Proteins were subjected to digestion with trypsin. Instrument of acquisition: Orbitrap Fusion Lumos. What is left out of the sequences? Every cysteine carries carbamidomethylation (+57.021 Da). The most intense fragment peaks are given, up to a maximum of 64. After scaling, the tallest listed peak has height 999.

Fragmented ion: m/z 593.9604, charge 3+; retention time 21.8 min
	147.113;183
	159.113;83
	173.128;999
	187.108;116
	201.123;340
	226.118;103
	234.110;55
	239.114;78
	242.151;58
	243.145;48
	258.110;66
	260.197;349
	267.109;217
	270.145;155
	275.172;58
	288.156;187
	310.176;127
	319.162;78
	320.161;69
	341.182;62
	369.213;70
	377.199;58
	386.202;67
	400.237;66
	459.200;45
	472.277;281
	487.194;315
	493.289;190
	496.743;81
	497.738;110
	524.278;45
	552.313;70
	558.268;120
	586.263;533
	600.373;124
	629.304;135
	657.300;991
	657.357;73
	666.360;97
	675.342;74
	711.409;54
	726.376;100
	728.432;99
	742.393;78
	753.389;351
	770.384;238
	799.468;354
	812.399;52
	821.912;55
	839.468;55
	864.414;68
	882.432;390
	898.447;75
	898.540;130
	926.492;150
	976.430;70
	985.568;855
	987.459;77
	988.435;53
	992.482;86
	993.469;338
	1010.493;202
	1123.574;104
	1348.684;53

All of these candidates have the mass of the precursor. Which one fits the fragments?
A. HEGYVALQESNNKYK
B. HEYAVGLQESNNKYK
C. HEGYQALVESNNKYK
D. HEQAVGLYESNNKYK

Choice A, HEGYVALQESNNKYK.

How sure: 99%
Peak assignments:
mz,ion
147.113,y1
239.114,a2
242.151,internal LQ
243.145,internal NK
258.110,internal QE
267.109,b2
310.176,y2
320.161,internal GYV
377.199,y6 2+
459.200,a4
487.194,b4
496.743,y8-H2O 2+
552.313,y4
558.268,a5
586.263,b5
629.304,a6
657.300,b6
666.360,y5
742.393,a7
753.389,y6
770.384,b7
821.912,y14 2+
864.414,y7-H2O
882.432,y7
898.447,b8
992.482,y8-H2O
993.469,y8-NH3
1010.493,y8
1123.574,y9
Further peaks fit a co-eluting peptide: TVSVAQKPDLK (2+, m/z 593.34): b2 201.123, y2 260.197, b3 288.156, y4 472.277, y5 600.373, y6 728.432, y7 799.468, y8 898.540, b9 926.492, y9 985.568